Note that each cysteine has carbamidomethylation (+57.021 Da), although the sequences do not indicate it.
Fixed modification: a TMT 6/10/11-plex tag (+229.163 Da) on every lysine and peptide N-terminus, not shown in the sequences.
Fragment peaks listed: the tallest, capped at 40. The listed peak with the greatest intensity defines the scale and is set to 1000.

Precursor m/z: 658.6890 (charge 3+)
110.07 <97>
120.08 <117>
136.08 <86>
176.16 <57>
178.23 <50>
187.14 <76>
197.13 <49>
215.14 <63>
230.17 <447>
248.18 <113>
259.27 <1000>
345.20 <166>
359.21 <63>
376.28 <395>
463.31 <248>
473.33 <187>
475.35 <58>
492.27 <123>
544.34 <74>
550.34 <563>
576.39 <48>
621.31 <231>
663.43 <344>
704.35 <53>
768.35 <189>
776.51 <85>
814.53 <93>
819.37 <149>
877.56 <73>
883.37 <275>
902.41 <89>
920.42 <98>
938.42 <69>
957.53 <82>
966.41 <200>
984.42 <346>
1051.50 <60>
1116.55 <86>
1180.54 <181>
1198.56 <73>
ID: N[+0.9840]FEM[+15.9949]DTLTLLSSK (99%)
Calculated mass: 1973.0433 Da | Precursor mass error: +1.0 ppm | Intensity explained: 66% | Backbone bonds with an ion: 12 of 12 | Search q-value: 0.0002 | Protein's organism: Bacillus subtilis | Precursor neutral mass: 1973.045 Da
Peak assignments:
y1	376.28
y2	463.31
y3	550.34
y4	663.43
y5	776.51
y6	877.56
b1	345.20
b2	492.27
b3	621.31
b4	768.35
b5	883.37
b6	984.42
b8	1198.56
b4-CH4SO	704.35
b5-CH4SO	819.37
b6-CH4SO	920.42
b6-H2O	966.41
b8-H2O	1180.54
int(TL-CO)	187.14
int(TL-H2O)	197.13
int(TL)	215.14
immonium F	120.08
cleaved tag	230.17

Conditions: Taxon: Bacillus subtilis PY79. Recorded for this sample: strain: PY79; material: mature spores; extract: high pH reversed-phase peptide fraction; fraction: 4. Protein digestion was performed with trypsin. Recorded on Orbitrap Fusion.